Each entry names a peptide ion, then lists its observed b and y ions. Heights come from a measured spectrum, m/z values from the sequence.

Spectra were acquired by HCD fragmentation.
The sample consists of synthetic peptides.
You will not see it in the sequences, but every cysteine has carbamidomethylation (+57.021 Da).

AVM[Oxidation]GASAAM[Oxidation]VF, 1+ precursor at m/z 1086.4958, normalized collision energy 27
265.155 | 3 y2
318.148 | 32 b3
375.170 | 23 b4
412.190 | 15 y3
446.207 | 46 b5
483.227 | 13 y4
533.239 | 35 b6
554.264 | 6 y5
604.276 | 65 b7
641.296 | 18 y6
675.313 | 100 b8
712.333 | 5 y7
769.355 | 11 y8
822.348 | 92 b9
916.390 | 16 y9
921.417 | 55 b10

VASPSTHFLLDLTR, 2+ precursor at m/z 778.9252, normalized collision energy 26
171.113 | 7 b2
175.119 | 3 y1
258.145 | 7 b3
389.251 | 13 y3
504.278 | 7 y4
507.790 | 3 y8++
558.314 | 3 y9++
601.830 | 2 y10++
617.362 | 7 y5
641.346 | 5 b12++
650.356 | 100 y11++
680.336 | 7 b7
693.872 | 79 y12++
729.391 | 16 y13++
730.446 | 10 y6
827.405 | 7 b8
877.514 | 15 y7
940.489 | 5 b9
1014.573 | 13 y8
1053.573 | 3 b10
1115.621 | 5 y9
1168.600 | 10 b11
1202.653 | 5 y10
1281.684 | 2 b12
1299.706 | 11 y11
1386.738 | 5 y12

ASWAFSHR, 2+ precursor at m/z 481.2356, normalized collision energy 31
159.076 | 11 b2
175.119 | 15 y1
273.643 | 2 y4++
309.161 | 3 y5++
312.178 | 7 y2
345.156 | 12 b3
399.210 | 28 y3
402.201 | 24 y6++
416.193 | 5 b4
445.717 | 17 y7++
546.278 | 77 y4
617.315 | 100 y5
803.395 | 25 y6
890.427 | 4 y7